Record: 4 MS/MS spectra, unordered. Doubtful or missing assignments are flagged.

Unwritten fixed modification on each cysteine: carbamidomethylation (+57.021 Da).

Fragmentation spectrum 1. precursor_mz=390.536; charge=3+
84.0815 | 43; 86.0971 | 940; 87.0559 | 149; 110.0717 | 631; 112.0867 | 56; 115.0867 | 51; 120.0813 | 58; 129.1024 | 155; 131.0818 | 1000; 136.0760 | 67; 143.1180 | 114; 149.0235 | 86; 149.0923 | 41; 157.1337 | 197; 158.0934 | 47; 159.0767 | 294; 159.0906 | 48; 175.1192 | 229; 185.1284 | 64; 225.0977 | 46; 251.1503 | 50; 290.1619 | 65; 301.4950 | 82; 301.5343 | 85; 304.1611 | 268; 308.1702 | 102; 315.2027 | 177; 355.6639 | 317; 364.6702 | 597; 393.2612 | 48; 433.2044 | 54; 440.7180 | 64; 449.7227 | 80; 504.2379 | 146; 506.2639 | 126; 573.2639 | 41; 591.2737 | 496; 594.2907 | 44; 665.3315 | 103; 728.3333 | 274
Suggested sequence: SALGIHSAEER
Certainty: near certain, 99%
Modifications: none
Calculated monoisotopic mass: 1168.5836 Da
Peak annotations:
86.0971  imm L/I
110.0717  imm H
112.0867  imm R-NH3
131.0818  a2
157.1337  int. AL-CO
158.0934  y1-NH3
159.0767  b2
175.1192  y1
185.1284  int. AL
225.0977  int. HS
251.1503  int. IH
304.1611  y2
308.1702  int. GIH
355.6639  y6-H2O(2+)
364.6702  y6(2+)
433.2044  y3
440.7180  y8-H2O(2+)
449.7227  y8(2+)
504.2379  y4
506.2639  y9(2+)
573.2639  y5-H2O
591.2737  y5
728.3333  y6

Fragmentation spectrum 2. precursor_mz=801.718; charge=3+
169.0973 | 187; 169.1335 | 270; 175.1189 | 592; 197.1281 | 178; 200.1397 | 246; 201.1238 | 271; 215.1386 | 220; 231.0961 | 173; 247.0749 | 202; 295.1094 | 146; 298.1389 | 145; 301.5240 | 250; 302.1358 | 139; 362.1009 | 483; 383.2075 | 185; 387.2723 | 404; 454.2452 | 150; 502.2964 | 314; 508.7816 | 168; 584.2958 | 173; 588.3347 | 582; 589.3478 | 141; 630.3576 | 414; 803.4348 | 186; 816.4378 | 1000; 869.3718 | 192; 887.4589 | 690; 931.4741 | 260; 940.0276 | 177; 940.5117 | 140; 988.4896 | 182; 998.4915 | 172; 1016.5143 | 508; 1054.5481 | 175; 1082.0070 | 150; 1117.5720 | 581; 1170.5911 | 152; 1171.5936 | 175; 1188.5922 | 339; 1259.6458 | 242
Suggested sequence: MDDLDTPVWAAATEAWQDVLR
Certainty: toss-up, 50%
Other contenders: MDDLDTPVWAAATEAWQDVIR (toss-up, 50%)
These differ only by I and L, which have the same mass.
Peak annotations, assuming the first:
169.1335  int. PV-CO
175.1189  y1
197.1281  int. PV
231.0961  int. TE
247.0749  b2
302.1358  int. ATE
362.1009  b3
383.2075  int. PVW
387.2723  y3
454.2452  int. PVWA
502.2964  y4
630.3576  y5
816.4378  y6
869.3718  b8-H2O
998.4915  y8-H2O
1016.5143  y8
1117.5720  y9
1170.5911  y10-H2O
1171.5936  y10-H2O+i
1188.5922  y10
1259.6458  y11

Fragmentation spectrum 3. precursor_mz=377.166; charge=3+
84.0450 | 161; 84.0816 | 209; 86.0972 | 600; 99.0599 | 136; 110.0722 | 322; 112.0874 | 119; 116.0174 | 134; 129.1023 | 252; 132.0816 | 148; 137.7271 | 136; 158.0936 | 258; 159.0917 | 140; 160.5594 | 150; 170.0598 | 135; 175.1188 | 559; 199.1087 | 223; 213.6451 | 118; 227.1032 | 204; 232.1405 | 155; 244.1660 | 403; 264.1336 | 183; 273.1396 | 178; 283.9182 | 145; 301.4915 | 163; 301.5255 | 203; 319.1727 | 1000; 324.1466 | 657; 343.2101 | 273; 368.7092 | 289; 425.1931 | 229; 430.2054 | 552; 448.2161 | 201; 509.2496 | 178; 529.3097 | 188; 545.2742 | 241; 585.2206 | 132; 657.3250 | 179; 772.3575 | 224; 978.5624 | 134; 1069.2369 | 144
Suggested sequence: WHTCPESGR
Certainty: near certain, 99%
Modifications: only the fixed ones
Calculated monoisotopic mass: 1128.4771 Da
Peak annotations:
84.0450  imm E-H2O
110.0722  imm H
112.0874  imm R-NH3
158.0936  y1-NH3
159.0917  imm W
175.1188  y1
199.1087  int. PE-CO
227.1032  int. PE
232.1405  y2
264.1336  y5-H2O(2+)
273.1396  y5(2+)
319.1727  y3
324.1466  b2
425.1931  b3
430.2054  y4-H2O
448.2161  y4
545.2742  y5
585.2206  b4

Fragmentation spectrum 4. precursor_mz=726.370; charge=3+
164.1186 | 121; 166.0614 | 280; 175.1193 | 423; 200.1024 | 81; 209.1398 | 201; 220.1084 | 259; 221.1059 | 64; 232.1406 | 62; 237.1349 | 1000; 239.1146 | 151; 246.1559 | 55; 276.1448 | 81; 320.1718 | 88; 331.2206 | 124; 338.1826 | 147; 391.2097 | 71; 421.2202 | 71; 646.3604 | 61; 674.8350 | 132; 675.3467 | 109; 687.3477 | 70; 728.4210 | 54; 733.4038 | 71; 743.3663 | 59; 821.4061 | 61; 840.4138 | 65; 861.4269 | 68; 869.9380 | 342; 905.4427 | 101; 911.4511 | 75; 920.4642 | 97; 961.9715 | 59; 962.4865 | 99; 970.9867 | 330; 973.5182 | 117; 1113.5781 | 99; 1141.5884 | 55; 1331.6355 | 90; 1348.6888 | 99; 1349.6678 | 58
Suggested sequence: VHTTPGVHPYDEVVWERR
Certainty: near certain, 99%
Modifications: none
Calculated monoisotopic mass: 2176.0814 Da
Peak annotations:
175.1193  y1
209.1398  a2
221.1059  int. HT-H2O
237.1349  b2
239.1146  int. HT
320.1718  b3-H2O
331.2206  y2
338.1826  b3
391.2097  int. PGVH
421.2202  b4-H2O
674.8350  y10(2+)
743.3663  y11(2+)
821.4061  y13(2+)
861.4269  y14-NH3(2+)
869.9380  y14(2+)
911.4511  y15-H2O(2+)
920.4642  y15(2+)
961.9715  y16-H2O(2+)
970.9867  y16(2+)
973.5182  y7
1331.6355  y10-NH3

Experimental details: The sample was taken from Streptomyces peucetius subsp. caesius. Protease used: trypsin. Precursors were fragmented using HCD; instrument: Q Exactive HF.